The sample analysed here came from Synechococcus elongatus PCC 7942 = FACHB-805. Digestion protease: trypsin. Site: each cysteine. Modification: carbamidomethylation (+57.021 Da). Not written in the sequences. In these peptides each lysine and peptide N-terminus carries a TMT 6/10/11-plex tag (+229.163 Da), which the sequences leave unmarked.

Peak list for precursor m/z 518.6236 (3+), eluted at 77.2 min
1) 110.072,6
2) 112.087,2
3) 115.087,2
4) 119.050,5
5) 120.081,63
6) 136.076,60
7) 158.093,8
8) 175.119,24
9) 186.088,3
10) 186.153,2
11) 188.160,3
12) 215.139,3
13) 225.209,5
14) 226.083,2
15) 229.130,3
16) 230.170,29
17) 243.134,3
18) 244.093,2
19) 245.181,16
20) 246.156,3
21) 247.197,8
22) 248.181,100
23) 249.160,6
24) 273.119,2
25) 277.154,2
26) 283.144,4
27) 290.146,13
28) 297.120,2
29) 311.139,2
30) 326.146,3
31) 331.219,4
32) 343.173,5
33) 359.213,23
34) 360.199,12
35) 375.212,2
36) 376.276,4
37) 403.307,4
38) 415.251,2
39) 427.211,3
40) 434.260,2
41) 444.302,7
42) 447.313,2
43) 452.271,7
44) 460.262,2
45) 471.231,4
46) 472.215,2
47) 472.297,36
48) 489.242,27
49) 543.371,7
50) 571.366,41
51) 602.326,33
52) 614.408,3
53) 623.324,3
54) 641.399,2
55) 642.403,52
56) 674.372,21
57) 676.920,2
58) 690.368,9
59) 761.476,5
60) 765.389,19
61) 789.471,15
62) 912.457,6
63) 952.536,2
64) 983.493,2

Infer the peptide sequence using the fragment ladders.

The precursor sits at m/z 518.6236 with charge 3+, so the neutral mass is 1552.849 Da.

y fragments, read from the C-terminus, starting with one water and one proton (19.018):
y1 175.119: +156.101 = R
y2 246.156: +71.037 = A
y3 360.199: +114.043 = N
y4 489.242: +129.043 = E
y5 602.326: +113.084 = L/I
y6 765.389: +163.063 = Y
y7 912.457: +147.068 = F
y8 983.493: +71.036 = A
End of the y ladder to MH+: 570.36 = a gap (residues unknown)

In the b series, reading runs from the N-terminus and begins at a proton (1.007):
b1 359.213: +358.206 = E with the terminal +229.16
b2 472.297: +113.084 = L/I
b3 571.366: +99.069 = V
b4 642.403: +71.037 = A
b5 789.471: +147.068 = F
b6 952.536: +163.065 = Y

The match is the peptide ELVAFYLENAR. Its calculated mass is 1552.845 Da. The mass differences alone cannot distinguish L from I.

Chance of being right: 0.99
Labelled peaks: 112.087 is imm R-NH3, 120.081 is imm F, 136.076 is imm Y, 158.093 is y1-NH3, 175.119 is y1, 186.088 is internal NA, 215.139 is internal LE-CO, 226.083 is internal EN-H2O, 229.130 is y2-NH3, 230.170 is tag ion, 243.134 is internal LE, 244.093 is internal EN, 246.156 is y2, 249.160 is internal YL-CO, 277.154 is internal YL, 283.144 is internal FY-CO, 311.139 is internal FY, 331.219 is a1, 343.173 is y3-NH3, 359.213 is b1, 360.199 is y3, 444.302 is a2, 471.231 is y4-H2O, 472.215 is y4-NH3, 472.297 is b2, 489.242 is y4, 543.371 is a3, 571.366 is b3, 602.326 is y5, 614.408 is a4, 642.403 is b4, 761.476 is a5, 765.389 is y6, 789.471 is b5, 912.457 is y7, 952.536 is b6, 983.493 is y8